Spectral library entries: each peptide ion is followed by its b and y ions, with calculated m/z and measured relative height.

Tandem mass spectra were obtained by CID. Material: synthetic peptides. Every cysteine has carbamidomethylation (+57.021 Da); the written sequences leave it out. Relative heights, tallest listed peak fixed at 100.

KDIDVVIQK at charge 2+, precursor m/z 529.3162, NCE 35
[
#1 244.129 → 9 (b2+)
#2 275.171 → 11 (y2+)
#3 357.213 → 14 (b3+)
#4 388.255 → 20 (y3+)
#5 456.263 → 4 (b8++)
#6 465.269 → 4 (y8++)
#7 472.240 → 30 (b4+)
#8 487.324 → 25 (y4+)
#9 571.309 → 14 (b5+)
#10 586.392 → 43 (y5+)
#11 670.377 → 32 (b6+)
#12 701.419 → 34 (y6+)
#13 783.461 → 27 (b7+)
#14 814.503 → 45 (y7+)
#15 911.520 → 27 (b8+)
#16 929.530 → 100 (y8+)
]

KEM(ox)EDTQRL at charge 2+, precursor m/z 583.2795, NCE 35
[
#1 258.145 → 4 (b2+)
#2 259.158 → 4 (y4++)
#3 288.203 → 6 (y2+)
#4 405.180 → 3 (b3+)
#5 416.262 → 7 (y3+)
#6 454.711 → 2 (y7++)
#7 517.309 → 100 (y4+)
#8 519.232 → 3 (y8++)
#9 534.223 → 7 (b4+)
#10 632.336 → 27 (y5+)
#11 649.250 → 37 (b5+)
#12 750.297 → 2 (b6+)
#13 761.379 → 19 (y6+)
#14 878.356 → 5 (b7+)
#15 908.414 → 29 (y7+)
#16 1037.457 → 40 (y8+)
]

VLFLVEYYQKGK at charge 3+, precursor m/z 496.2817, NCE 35
[
#1 213.160 → 7 (b2+)
#2 507.766 → 4 (y8++)
#3 564.308 → 4 (y9++)
#4 637.843 → 100 (y10++)
#5 694.385 → 9 (y11++)
]